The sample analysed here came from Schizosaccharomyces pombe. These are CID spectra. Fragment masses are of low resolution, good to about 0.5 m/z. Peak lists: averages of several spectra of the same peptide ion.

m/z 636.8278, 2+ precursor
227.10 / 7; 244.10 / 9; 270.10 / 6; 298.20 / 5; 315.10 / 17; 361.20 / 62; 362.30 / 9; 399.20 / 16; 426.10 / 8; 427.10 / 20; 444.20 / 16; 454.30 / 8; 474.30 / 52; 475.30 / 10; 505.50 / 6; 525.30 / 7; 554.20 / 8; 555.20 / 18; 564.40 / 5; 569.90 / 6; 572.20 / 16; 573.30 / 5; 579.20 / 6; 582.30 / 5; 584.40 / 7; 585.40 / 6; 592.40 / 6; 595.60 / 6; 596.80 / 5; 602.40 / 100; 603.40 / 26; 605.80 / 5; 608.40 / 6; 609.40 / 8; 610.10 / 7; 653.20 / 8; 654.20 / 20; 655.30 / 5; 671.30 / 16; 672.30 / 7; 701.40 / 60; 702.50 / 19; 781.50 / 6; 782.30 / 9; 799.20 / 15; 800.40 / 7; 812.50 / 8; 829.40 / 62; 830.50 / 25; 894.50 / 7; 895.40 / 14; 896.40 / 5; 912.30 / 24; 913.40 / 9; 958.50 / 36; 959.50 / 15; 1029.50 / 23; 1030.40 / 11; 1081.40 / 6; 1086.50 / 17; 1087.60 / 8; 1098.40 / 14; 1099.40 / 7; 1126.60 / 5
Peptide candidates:
1. WGAEQVQIWR | 99%
Modified residues: none
Calculated mass: 1271.6411 Da
Protein's organism: Schizosaccharomyces pombe
Stretches of unproven order: none
Marked peaks: 244.10 b2+; 315.10 b3+; 361.20 y2+; 362.30 y2+ M+1; 426.10 b4-H2O+; 427.10 b4-NH3+; 444.20 b4+; 474.30 y3+; 475.30 y3+ M+1; 554.20 b5-H2O+; 555.20 b5-NH3+; 572.20 b5+; 573.30 b5+ M+1; 602.40 y4+; 603.40 y4+ M+1; 653.20 b6-H2O+; 654.20 b6-NH3+; 655.30 b6-NH3+ M+1; 671.30 b6+; 672.30 b6+ M+1; 701.40 y5+; 702.50 y5+ M+1; 782.30 b7-NH3+; 799.20 b7+; 829.40 y6+; 830.50 y6+ M+1; 894.50 b8-H2O+; 895.40 b8-NH3+; 896.40 b8-NH3+ M+1; 912.30 b8+; 913.40 b8+ M+1; 958.50 y7+; 959.50 y7+ M+1; 1029.50 y8+; 1030.40 y8+ M+1; 1081.40 b9-NH3+; 1086.50 y9+; 1087.60 y9+ M+1; 1098.40 b9+; 1099.40 b9+ M+1